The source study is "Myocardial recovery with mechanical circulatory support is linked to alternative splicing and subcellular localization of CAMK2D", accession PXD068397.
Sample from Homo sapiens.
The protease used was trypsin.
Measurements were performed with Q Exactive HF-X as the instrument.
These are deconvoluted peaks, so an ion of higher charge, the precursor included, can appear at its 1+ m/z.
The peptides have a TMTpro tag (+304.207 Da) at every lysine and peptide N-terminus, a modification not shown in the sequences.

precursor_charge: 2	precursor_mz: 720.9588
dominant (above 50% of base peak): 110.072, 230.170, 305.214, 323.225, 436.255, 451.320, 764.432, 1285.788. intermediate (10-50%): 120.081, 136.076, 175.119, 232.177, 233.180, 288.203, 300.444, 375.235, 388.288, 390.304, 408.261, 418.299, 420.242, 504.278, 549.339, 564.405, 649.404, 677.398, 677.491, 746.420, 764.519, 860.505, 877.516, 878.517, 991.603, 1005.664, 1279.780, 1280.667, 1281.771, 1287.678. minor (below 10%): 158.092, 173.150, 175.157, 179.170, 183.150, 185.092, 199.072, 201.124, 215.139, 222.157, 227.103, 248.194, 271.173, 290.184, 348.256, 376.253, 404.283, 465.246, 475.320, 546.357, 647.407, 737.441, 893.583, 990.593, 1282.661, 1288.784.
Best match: MLQSLLK, probability 85% or MLQSIIK, probability 15%
Leucine and isoleucine cannot be told apart here.
PTMs: only the fixed ones
Matched intensity: 40%
Residues the ladder does not order: none
Peak identities, taking the likeliest candidate: tag ion 305.214; a(1) 408.261; b(1) 436.255; y(1) 451.320; b(2) 549.339; y(2) 564.405; a(3) 649.404; b(3) 677.398; y(3) 677.491; b(4)-18 746.420; b(4) 764.432; y(4) 764.519; b(5) 877.516; b(6) 990.593; y(6) 1005.664